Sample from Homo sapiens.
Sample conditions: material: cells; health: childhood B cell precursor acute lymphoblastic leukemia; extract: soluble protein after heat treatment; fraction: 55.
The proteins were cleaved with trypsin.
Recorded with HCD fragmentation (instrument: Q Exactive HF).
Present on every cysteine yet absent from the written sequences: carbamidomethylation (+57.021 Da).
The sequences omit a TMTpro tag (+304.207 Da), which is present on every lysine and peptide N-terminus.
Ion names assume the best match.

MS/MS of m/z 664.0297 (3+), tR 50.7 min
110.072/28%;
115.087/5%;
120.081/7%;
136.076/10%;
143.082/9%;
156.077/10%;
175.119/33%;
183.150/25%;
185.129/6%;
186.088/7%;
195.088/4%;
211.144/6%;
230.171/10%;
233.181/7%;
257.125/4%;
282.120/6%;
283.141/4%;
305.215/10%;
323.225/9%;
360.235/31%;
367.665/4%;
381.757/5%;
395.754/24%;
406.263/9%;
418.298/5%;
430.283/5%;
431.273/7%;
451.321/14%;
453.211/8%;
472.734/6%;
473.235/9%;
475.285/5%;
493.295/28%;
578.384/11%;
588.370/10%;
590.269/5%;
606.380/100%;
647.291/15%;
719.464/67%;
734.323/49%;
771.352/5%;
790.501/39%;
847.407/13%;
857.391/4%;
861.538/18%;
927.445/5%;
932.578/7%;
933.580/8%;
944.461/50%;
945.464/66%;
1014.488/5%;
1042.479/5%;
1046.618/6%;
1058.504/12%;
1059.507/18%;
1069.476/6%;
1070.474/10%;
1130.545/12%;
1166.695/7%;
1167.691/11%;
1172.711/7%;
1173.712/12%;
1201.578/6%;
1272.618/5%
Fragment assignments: 175.119 = y1 +R; 453.211 = y3 +YD; 590.269 = y4 +H; 647.291 = y5 +G; 734.323 = y6 +S; 367.665 = y6++; 847.407 = y7 +I; 944.461 = y8 +P; 472.734 = y8++; 1058.504 = y9 +N; 406.263 = b1 +T; 493.295 = b2 +S; 606.380 = b3 +I; 719.464 = b4 +L; 790.501 = b5 +A; 861.538 = b6 +A; 932.578 = b7 +A; 1046.618 = b8 +N; 475.285 = b2-H2O; 588.370 = b3-H2O; 578.384 = a3; 115.087 = internal-AA-CO; 143.082 = internal-AA; 183.150 = internal-PI-CO; 185.129 = internal-LA; 186.088 = internal-AN; 195.088 = internal-GH; 211.144 = internal-PI; 257.125 = internal-AAN; 282.120 = internal-SGH; 283.141 = internal-ANP; 110.072 = immonium H; 136.076 = immonium Y; 305.215 = tag ion; 933.580 = b7 isotope
Best hit: TSILAAANPISGHYDR, high, 99%
Modifications: only the fixed ones
Error: +3.4 ppm
Intensity explained: 66%
Bonds covered: 14 of 15
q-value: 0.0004
Species: Homo sapiens
Residues whose order the peaks leave open: Y14-D15